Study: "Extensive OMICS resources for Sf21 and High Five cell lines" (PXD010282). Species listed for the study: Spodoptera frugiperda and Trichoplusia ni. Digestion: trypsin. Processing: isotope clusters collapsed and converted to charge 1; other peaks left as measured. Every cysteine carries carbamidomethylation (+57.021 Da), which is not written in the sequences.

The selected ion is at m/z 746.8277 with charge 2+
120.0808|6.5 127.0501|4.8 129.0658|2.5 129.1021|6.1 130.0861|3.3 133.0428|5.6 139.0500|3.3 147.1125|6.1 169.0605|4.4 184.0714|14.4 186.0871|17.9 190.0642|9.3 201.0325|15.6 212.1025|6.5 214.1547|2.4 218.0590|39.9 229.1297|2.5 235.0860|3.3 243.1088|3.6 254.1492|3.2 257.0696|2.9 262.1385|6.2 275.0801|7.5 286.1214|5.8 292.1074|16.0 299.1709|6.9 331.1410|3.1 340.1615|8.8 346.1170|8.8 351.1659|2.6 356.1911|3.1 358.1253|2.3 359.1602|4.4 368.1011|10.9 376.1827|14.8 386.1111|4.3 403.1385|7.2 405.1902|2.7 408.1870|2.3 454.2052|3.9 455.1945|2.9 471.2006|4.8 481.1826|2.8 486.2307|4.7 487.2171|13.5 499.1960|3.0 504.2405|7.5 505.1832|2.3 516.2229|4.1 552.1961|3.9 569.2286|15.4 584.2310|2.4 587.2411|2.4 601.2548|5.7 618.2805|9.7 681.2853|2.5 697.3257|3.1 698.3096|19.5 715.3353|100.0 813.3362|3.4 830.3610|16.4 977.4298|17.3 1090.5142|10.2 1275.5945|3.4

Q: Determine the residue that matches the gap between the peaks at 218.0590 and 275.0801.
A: A difference of 57.0211 is observed; it matches glycine (G), residue mass 57.0215.

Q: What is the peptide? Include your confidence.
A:
1. GCGQLFDPNQNDK, probability 0.99

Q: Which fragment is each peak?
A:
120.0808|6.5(imm F) 127.0501|4.8(?) 129.0658|2.5(?) 129.1021|6.1(y1-H2O+) 130.0861|3.3(y1-NH3+) 133.0428|5.6(imm C(cam)) 139.0500|3.3(?) 147.1125|6.1(y1+) 169.0605|4.4(?) 184.0714|14.4(?) 186.0871|17.9(internal GQ) 190.0642|9.3(a2+) 201.0325|15.6(?) 212.1025|6.5(internal PN) 214.1547|2.4(?) 218.0590|39.9(b2+) 229.1297|2.5(?) 235.0860|3.3(?) 243.1088|3.6(internal NQ) 254.1492|3.2(?) 257.0696|2.9(b3-H2O+) 262.1385|6.2(y2+) 275.0801|7.5(b3+) 286.1214|5.8(?) 292.1074|16.0(?) 299.1709|6.9(internal GQL) 331.1410|3.1(?) 340.1615|8.8(internal PNQ) 346.1170|8.8(internal CGQ) 351.1659|2.6(?) 356.1911|3.1(?) 358.1253|2.3(?) 359.1602|4.4(?) 368.1011|10.9(?) 376.1827|14.8(y3+) 386.1111|4.3(b4-NH3+) 403.1385|7.2(b4+) 405.1902|2.7(?) 408.1870|2.3(?) 454.2052|3.9(internal PNQN) 455.1945|2.9(?) 471.2006|4.8(?) 481.1826|2.8(?) 486.2307|4.7(y4-H2O+) 487.2171|13.5(y4-NH3+) 499.1960|3.0(b5-NH3+) 504.2405|7.5(y4+) 505.1832|2.3(?) 516.2229|4.1(b5+) 552.1961|3.9(?) 569.2286|15.4(internal PNQND) 584.2310|2.4(?) 587.2411|2.4(?) 601.2548|5.7(y5-NH3+) 618.2805|9.7(y5+) 681.2853|2.5(?) 697.3257|3.1(y6-H2O+) 698.3096|19.5(y6-NH3+) 715.3353|100.0(y6+) 813.3362|3.4(y7-NH3+) 830.3610|16.4(y7+) 977.4298|17.3(y8+) 1090.5142|10.2(y9+) 1275.5945|3.4(y11+)

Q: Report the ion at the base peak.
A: At m/z 715.3353 the ion is y6+, which denotes the last 6 residues (PNQNDK), charge 1+.

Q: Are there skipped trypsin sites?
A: Zero missed sites.

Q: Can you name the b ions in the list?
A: b2, b3, b4 and b5.